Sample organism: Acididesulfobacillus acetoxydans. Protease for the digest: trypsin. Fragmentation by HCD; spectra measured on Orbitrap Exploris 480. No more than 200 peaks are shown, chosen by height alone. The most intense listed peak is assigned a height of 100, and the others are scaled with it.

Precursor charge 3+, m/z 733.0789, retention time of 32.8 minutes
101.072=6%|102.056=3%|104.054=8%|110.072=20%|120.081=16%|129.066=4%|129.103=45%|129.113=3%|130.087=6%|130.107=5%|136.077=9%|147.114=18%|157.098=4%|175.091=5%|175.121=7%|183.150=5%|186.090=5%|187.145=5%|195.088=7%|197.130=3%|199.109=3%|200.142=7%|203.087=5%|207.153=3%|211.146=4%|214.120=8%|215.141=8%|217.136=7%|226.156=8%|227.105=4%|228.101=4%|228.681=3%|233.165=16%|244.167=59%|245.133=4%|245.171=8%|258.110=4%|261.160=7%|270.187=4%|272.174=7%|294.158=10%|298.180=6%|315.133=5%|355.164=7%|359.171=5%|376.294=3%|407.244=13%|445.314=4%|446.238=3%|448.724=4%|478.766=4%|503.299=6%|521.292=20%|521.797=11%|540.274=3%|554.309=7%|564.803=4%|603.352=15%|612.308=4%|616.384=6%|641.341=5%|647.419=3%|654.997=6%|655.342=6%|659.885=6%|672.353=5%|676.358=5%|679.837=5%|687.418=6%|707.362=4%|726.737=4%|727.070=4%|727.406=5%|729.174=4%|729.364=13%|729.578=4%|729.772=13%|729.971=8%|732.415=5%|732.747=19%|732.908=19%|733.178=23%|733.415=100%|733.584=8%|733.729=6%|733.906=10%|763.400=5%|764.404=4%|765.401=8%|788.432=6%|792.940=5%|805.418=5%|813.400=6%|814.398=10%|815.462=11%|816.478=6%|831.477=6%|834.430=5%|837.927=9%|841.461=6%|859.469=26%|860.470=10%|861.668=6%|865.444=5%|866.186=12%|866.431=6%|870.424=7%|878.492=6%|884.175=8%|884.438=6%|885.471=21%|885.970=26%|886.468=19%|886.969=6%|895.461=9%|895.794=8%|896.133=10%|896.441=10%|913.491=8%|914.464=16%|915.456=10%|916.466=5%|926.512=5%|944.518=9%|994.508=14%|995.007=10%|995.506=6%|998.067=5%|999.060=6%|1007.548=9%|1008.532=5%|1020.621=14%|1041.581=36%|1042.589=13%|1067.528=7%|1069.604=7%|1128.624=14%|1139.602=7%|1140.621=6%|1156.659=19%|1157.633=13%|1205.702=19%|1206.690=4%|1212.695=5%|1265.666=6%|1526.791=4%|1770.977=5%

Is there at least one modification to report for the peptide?
Nope.

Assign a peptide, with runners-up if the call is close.
EIIREFAPLSPEQAINLTR
Certainty: 99%
Alternative assignments: none found

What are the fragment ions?
101.072	Q immonium
102.056	a1
120.081	F immonium
129.113	R immonium
175.121	y1
215.141	a2
478.766	b8 2+
503.299	y4
521.292	y9 2+
521.797	y9 2+ isotope
564.803	y10 2+
616.384	y5
687.418	y6
788.432	b6
815.462	y7
831.477	a7
834.430	y15-H2O 2+
841.461	b7-H2O
859.469	b7
860.470	b7 isotope
926.512	y8-H2O
944.518	y8
1041.581	y9
1042.589	y9 isotope
1069.604	b9
1128.624	y10
1139.602	b10-NH3
1156.659	b10
Probably co-isolated: HGVIFSDGTPFNAEAVKVNIDRLSDPK [z=4] - y1 147.114, b2 195.088, y2 244.167, b3 294.158, b4 407.244, b5 554.309, b6 641.341